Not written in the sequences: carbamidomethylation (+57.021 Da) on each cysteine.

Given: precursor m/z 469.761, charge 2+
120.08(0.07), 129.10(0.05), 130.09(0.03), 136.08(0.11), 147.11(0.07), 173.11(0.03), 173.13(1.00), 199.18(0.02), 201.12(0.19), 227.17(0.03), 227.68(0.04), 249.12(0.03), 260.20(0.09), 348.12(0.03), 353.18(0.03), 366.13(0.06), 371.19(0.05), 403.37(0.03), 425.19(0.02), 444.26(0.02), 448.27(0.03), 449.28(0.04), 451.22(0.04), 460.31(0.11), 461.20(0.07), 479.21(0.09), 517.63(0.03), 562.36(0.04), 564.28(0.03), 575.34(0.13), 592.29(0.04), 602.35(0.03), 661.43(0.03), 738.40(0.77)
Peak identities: y1-H2O (129.10), y1-NH3 (130.09), Y immonium (136.08), y1 (147.11), a2 (173.13), b2 (201.12), int. LI (227.17), y2 (260.20), int. YDS-H2O (348.12), int. YDS (366.13), a4 (451.22), y4 (460.31), b4-H2O (461.20), b4 (479.21), y5 (575.34), y6 (738.40)
Sequences that fit:
* SLYDSLIK	0.99
Calculated monoisotopic mass: 937.5120 Da; Share of listed intensity explained: 83%; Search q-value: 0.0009; Protein: Girdin (CCDC88A, Q3V6T2); Protein positions: 1151-1158; Organism: Homo sapiens

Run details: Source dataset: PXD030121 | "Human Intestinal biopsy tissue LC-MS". The sample is from Homo sapiens. Conditions of this sample: material: colon biopsy tissue; clinical group: severe ulcerative colitis; treatment: none (no infliximab history). enzyme=trypsin. Fragmentation: HCD; instrument: Orbitrap Exploris 480.